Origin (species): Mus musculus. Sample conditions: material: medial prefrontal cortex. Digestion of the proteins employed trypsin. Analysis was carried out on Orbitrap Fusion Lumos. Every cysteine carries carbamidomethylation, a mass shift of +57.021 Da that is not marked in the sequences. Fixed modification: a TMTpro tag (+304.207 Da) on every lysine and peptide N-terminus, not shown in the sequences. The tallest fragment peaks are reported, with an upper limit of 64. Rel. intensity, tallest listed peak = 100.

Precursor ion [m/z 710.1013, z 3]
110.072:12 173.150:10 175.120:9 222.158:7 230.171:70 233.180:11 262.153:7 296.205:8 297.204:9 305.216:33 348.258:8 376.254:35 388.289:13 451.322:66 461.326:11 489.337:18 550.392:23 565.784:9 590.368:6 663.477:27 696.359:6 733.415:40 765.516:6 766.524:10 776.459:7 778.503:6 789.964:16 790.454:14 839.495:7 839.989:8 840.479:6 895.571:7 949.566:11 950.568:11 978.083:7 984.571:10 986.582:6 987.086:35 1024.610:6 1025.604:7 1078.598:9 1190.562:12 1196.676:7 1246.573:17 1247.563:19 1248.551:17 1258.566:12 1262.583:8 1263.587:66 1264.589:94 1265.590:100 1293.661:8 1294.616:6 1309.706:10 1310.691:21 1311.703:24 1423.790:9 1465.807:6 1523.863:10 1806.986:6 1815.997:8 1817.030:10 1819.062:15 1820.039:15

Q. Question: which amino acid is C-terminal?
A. K, that is, lysine.

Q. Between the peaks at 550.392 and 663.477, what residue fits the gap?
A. The interval measures 113.085 and matches leucine or isoleucine (L/I), residue mass 113.084.

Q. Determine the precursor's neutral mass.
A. It comes to 2127.282 Da, via (m/z − 1.00728) × 3.

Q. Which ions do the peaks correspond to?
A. 451.322: y1, 733.415: b8^2, 376.254: b1, 305.216: cleaved tag, 663.477: y3, 550.392: y2, 489.337: b2, 789.964: b9^2, 950.568: y6 iso1, 949.566: y6, 461.326: b3^2, 348.258: a1, 839.495: b10^2, 590.368: b5^2, 778.503: y4, 1465.807: b8

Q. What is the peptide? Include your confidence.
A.
- ALKEEGNDLVK (0.99)